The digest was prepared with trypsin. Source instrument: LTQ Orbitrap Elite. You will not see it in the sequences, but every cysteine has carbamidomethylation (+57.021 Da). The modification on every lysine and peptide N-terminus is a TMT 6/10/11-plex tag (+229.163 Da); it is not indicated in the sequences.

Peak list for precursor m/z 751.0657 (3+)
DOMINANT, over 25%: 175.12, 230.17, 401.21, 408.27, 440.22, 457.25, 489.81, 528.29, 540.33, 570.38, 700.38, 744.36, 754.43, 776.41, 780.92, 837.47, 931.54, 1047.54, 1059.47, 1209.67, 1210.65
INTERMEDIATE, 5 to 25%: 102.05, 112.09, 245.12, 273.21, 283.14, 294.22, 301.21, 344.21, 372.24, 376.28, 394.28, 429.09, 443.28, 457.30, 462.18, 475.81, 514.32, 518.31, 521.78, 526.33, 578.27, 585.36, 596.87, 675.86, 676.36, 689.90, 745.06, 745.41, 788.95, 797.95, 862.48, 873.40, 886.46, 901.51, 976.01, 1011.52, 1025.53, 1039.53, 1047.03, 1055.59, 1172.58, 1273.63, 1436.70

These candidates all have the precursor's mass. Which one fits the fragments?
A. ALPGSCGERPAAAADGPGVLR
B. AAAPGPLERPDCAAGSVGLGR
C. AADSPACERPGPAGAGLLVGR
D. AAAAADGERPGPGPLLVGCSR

The answer is D.

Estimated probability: 0.99
Peak labels: 102.05 [immonium E]; 112.09 [immonium R-NH3]; 175.12 [y1+]; 230.17 [intact tag]; 245.12 [y2-NH3+]; 273.21 [a1+]; 301.21 [b1+]; 372.24 [b2+]; 440.22 [internal-GERP]; 443.28 [b3+]; 462.18 [y4-NH3+]; 514.32 [b4+]; 521.78 [b9++]; 528.29 [y10++]; 578.27 [y5+]; 585.36 [b5+]; 675.86 [b13++]; 676.36 [b13++ iso1]; 700.38 [b6+]; 745.06 [prec-H2O+++]; 776.41 [y15++]; 780.92 [b15++]; 837.47 [b16++]; 886.46 [b8+]; 901.51 [y8+]; 976.01 [y20++]; 1025.53 [b9-NH3+]; 1055.59 [y10+]